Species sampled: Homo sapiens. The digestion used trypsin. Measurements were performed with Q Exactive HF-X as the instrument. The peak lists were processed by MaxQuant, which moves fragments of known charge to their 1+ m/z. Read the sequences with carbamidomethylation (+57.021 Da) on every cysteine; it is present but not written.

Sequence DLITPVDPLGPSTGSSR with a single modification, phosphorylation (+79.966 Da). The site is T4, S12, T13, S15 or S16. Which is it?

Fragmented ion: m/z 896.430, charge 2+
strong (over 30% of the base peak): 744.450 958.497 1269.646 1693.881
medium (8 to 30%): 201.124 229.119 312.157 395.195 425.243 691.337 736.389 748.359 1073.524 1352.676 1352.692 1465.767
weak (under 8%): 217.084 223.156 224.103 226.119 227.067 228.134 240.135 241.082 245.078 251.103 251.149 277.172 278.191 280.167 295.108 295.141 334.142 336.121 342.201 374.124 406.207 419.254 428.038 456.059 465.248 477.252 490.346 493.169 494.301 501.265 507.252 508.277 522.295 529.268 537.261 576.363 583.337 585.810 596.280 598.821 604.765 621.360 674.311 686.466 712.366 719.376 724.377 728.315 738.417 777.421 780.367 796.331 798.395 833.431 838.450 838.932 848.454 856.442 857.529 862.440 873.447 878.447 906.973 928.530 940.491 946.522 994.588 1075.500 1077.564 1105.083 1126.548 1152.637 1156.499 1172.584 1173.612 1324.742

y8 at 748.359, y10 at 958.497 and y13 at 1269.646: consistent with T4, not with S12. For y8 at 748.359, y10 at 958.497 and y13 at 1269.646, T4 gives a match and placement on T13 gives none. Placement on T4 fits y8 at 748.359, y10 at 958.497 and y13 at 1269.646; placement on S15 does not. The modification lies on T4, hence DLIT[Phospho]PVDPLGPSTGSSR.

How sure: very strong, 99%
Marked peaks: 201.124 is a2; 229.119 is b2; 295.108 is internal IT[Phospho]; 312.157 is internal PVD; 342.201 is b3; 406.207 is y4; 425.243 is b4-98; 493.169 is internal T[Phospho]PVD; 507.252 is y5; 522.295 is b5-98; 537.261 is y11^2+; 621.360 is b6-98; 674.311 is y7-17; 691.337 is y7; 736.389 is b7-98; 748.359 is y8; 940.491 is y10-18; 946.522 is b9-98; 958.497 is y10; 1073.524 is y11; 1172.584 is y12; 1269.646 is y13; 1352.676 is y14-98; 1465.767 is y15-98